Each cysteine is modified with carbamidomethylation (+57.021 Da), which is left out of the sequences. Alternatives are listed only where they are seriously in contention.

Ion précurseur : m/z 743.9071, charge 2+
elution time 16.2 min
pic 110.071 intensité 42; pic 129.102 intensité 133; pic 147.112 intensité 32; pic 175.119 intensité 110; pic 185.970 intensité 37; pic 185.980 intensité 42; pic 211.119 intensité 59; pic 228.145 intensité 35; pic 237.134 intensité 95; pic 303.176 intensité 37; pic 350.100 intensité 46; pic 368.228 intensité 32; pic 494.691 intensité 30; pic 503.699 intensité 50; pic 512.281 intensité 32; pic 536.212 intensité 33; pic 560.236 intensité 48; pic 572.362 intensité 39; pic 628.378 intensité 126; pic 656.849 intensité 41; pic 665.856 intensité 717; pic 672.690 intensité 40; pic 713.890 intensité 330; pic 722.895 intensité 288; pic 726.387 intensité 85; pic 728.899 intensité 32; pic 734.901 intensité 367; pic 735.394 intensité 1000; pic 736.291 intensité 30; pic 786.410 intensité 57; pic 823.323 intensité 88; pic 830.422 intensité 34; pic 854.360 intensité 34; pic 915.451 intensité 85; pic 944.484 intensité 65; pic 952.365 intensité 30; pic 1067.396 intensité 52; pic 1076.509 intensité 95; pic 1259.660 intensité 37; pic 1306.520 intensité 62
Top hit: ARISASAEELRQR
Estimated probability: 0.90
Other possibilities: none in contention
Chemical formula: C60H107N23O21
Precursor error: -1.0 ppm
Explained intensity: 40%
Cleavages seen: 5 of 12
Assigned peaks: y1+ (175.119); y2+ (303.176); y4+ (572.362); y11+ (1259.660); b2+ (228.145); b8+ (786.410); b9+ (915.451); b12++ (656.849); b2-NH3+ (211.119); prec-H2O++ (734.901); prec-NH3++ (735.394)

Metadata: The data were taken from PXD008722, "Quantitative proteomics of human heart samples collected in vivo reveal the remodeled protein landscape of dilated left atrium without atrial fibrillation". The sample originates from Homo sapiens. Experimental condition: material: right atrium biopsy; clinical group: mitral valve regurgitation; fraction: 3. The digesting enzyme was trypsin. Spectra were recorded on Q Exactive using HCD fragmentation.